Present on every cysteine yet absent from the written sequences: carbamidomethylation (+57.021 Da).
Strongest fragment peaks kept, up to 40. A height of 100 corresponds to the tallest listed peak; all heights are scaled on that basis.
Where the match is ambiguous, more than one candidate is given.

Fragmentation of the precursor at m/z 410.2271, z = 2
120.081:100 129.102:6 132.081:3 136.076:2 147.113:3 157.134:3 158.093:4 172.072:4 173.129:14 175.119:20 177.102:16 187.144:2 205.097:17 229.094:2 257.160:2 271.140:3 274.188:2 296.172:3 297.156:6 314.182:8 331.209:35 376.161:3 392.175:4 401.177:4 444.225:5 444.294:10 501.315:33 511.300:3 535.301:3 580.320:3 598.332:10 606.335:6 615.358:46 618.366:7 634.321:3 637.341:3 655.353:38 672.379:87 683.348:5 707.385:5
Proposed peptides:
- FGNGIGVR (0.99)
Modifications: none
Precursor mass error: -0.3 ppm
Cleavages seen: 7 of 7
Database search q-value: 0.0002
Precursor neutral mass: 818.440 Da
Order not fixed by the main ion series: none
Assignments:
120.081 100 immonium F
129.102 6 ?
132.081 3 ?
136.076 2 ?
147.113 3 ?
157.134 3 ?
158.093 4 y1-17
172.072 4 internal-GN
173.129 14 ?
175.119 20 y1
177.102 16 a2
187.144 2 ?
205.097 17 b2
229.094 2 internal-GNG
257.160 2 y2-17
271.140 3 ?
274.188 2 y2
296.172 3 ?
297.156 6 ?
314.182 8 y3-17
331.209 35 y3
376.161 3 b4
392.175 4 ?
401.177 4 ?
444.225 5 ?
444.294 10 y4
501.315 33 y5
511.300 3 ?
535.301 3 ?
580.320 3 ?
598.332 10 y6-17
606.335 6 ?
615.358 46 y6
618.366 7 ?
634.321 3 ?
637.341 3 ?
655.353 38 y7-17
672.379 87 y7
683.348 5 ?
707.385 5 ?

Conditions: The sample material stems from Moorella thermoacetica ATCC 39073. Experimental condition: strain: ATCC 39073. Digestion: trypsin. Spectra were recorded on Orbitrap Fusion Lumos using HCD fragmentation.